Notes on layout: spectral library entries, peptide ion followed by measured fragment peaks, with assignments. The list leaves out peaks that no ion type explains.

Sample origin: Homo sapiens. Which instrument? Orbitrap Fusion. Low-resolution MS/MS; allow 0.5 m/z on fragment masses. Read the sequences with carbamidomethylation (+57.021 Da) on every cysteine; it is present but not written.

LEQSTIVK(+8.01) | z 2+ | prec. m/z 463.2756
137.03;94 [y(1)-H2O+] 155.07;51 [y(1)+] 215.08;100 [a(2)+] 236.12;8 [y(2)-H2O+] 243.06;31 [b(2)+] 254.10;42 [y(2)+] 342.08;7 [y(6)++] 367.18;24 [y(3)+] 468.17;19 [y(4)+] 541.25;8 [b(5)-H2O+]
555.37;24 [y(5)+] 556.31;8 [y(5)+ 13C] 665.35;16 [y(6)-H2O+] 666.33;24 [y(6)-NH3+] 683.37;38 [y(6)+] 684.40;10 [y(6)+ 13C] 754.36;11 [b(7)-NH3+] 794.41;9 [y(7)-H2O+] 812.35;29 [y(7)+] 813.38;14 [y(7)+ 13C]
Confidence: 0.99

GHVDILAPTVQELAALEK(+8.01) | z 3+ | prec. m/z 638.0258
155.09;16 [y(1)+] 167.05;8 [a(2)+] 195.11;41 [b(2)+] 199.18;23 [y(3)++] 266.11;23 [a(3)+ or y(2)-H2O+] 284.15;22 [y(2)+] 294.16;19 [b(3)+] 381.18;8 [a(4)+] 397.28;22 [y(3)+] 409.18;39 [b(4)+]
410.17;9 [b(4)+ 13C] 443.88;7 [b(9)-H2O++] 450.32;7 [y(4)-H2O+] 468.29;36 [y(4)+] 469.31;10 [y(4)+ 13C] 493.37;8 [b(10)-H2O++] 494.29;22 [a(5)+] 504.29;6 [b(5)-H2O+] 522.25;60 [b(5)+] 523.28;16 [b(5)+ 13C]
539.32;39 [y(5)+] 540.27;11 [y(5)+ 13C] 555.29;6 [y(10)++] 604.07;21 [y(11)++] 607.35;22 [a(6)+] 635.30;52 [b(6)+] 652.40;38 [y(6)+] 653.37;11 [y(6)+ 13C] 678.39;21 [a(7)+ or b(13)-H2O++] 706.38;100 [b(7)+]
707.39;52 [b(7)+ 13C] 763.45;6 [y(7)-H2O+] 781.42;38 [y(7)+] 782.45;18 [y(7)+ 13C] 886.44;16 [b(9)-H2O+] 887.45;11 [b(9)-H2O+ 13C] 891.44;9 [y(8)-H2O+] 892.45;29 [y(8)-NH3+] 893.44;17 [y(8)-NH3+ 13C] 904.40;10 [b(9)+]
905.45;7 [b(9)+ 13C] 909.50;40 [y(8)+] 910.47;21 [y(8)+ 13C] 1008.54;22 [y(9)+] 1009.57;13 [y(9)+ 13C] 1109.55;13 [y(10)+] 1110.53;8 [y(10)+ 13C] 1206.61;8 [y(11)+] 1207.58;7 [y(11)+ 13C]
Confidence: 0.99

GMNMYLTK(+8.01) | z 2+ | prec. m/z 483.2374
104.08;19 [Imm-M] 136.05;37 [Imm-Y] 137.09;42 [y(1)-H2O+] 155.11;36 [y(1)+] 161.03;100 [a(2)+] 189.05;23 [b(2)+] 238.10;14 [y(2)-H2O+] 256.18;70 [y(2)+] 303.10;13 [b(3)+] 351.18;9 [y(3)-H2O+]
369.24;42 [y(3)+] 370.15;5 [y(3)+ 13C] 532.31;38 [y(4)+] 533.24;10 [y(4)+ 13C] 663.31;20 [y(5)+] 664.23;8 [y(5)+ 13C] 759.38;6 [y(6)-H2O+] 760.37;22 [y(6)-NH3+] 761.26;7 [y(6)-NH3+ 13C] 777.38;43 [y(6)+]
778.36;18 [y(6)+ 13C]
Confidence: 0.99